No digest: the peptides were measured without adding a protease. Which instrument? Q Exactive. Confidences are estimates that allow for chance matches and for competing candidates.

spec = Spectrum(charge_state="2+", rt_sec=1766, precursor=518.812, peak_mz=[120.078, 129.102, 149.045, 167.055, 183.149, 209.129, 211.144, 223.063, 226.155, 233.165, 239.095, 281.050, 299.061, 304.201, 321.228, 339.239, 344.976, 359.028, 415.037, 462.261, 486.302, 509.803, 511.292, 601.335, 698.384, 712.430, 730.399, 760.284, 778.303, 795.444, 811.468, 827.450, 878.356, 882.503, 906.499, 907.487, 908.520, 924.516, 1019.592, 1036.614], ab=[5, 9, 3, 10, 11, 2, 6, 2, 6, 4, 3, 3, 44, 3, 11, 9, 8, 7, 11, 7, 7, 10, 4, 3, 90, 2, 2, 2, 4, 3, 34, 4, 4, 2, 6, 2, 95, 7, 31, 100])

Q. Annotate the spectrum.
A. y_4 = 486.302 | y_5 = 601.335 | y_6 = 698.384 | y_7 = 811.468 | y_8 = 908.520 | b_2 = 226.155 | b_3 = 339.239 | b_2-17 = 209.129 | b_3-18 = 321.228 | precursor-18^2 = 509.803 | precursor = 1036.614 | internal PL-28 = 183.149 | internal PL = 211.144

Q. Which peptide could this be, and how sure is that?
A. KPLPDRPTL
How sure: firm, 98%

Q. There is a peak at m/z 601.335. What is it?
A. m/z: 601.335 | Ion: y_5 | Description: the last 5 residues (DRPTL), charge 1+

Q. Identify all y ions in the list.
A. y4, y5, y6, y7 and y8.

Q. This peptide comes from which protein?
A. Mitogen-activated protein kinase-binding protein 1 (MAPKBP1, O60336), residues 1302 to 1310.

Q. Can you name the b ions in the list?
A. b2 and b3.